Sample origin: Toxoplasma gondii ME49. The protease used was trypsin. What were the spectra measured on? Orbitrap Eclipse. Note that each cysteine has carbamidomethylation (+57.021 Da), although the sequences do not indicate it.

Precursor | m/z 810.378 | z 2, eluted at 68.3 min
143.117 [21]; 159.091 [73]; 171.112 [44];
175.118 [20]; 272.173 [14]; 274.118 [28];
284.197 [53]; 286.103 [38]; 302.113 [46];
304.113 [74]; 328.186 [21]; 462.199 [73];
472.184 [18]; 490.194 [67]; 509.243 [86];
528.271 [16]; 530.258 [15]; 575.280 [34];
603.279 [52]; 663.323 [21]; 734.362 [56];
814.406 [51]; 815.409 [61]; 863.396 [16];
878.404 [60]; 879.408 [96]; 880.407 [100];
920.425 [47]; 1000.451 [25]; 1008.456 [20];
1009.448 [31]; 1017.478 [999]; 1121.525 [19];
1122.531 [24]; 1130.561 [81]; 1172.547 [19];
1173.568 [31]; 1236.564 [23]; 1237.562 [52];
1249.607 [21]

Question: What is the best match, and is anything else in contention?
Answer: STDWLPGEACISQR (0.99)

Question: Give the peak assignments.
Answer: 1017.48 is y9, 509.24 is y9^2+, 1130.56 is y10, 304.11 is b3, 462.20 is a4, 159.09 is immonium W, 490.19 is b4, 734.36 is y6, 603.28 is b5, 920.43 is y8, 302.11 is internal DW, 286.10 is b3-18, 575.28 is a5, 274.12 is internal DW-28, 1000.45 is y9-17, 663.32 is y5, 175.12 is y1, 472.18 is b4-18, 863.40 is y7

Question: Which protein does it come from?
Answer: Uncharacterized protein (TGME49_245640, A0A125YPZ5), residues 283 to 296.

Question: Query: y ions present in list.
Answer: y1, y5, y6, y7, y8, y9 and y10.

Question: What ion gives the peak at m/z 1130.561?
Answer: For m/z 1130.561, the assignment is y10: the last 10 residues (LPGEACISQR), charge 1+.

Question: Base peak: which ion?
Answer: The peak at m/z 1017.478 is the ion y9, which here means the last 9 residues (PGEACISQR), charge 1+.